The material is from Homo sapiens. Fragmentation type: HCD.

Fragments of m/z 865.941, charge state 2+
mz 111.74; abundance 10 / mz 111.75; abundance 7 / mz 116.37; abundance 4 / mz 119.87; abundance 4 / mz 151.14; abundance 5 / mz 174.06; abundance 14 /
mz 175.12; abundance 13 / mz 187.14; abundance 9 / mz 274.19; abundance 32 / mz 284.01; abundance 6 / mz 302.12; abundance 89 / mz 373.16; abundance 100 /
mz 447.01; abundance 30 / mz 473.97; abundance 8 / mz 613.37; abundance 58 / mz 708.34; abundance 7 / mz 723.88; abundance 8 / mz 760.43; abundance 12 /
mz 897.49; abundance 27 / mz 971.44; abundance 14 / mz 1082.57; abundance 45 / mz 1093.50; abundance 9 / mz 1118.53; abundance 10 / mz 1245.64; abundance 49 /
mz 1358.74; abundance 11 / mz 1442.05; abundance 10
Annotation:
* 174.06 = b1
* 175.12 = y1
* 274.19 = y2
* 302.12 = b2
* 373.16 = b3
* 613.37 = y5
* 760.43 = y6
* 897.49 = y7
* 971.44 = b8
* 1082.57 = y9
* 1245.64 = y10
* 1358.74 = y11
Top hit: (+42.01)-MQALYGQHFPIEVR
Estimated confidence: secure
Close rivals: none close
Elemental formula: C79H119N21O21S; Backbone bonds with an ion: 10 of 13; Taxon: Homo sapiens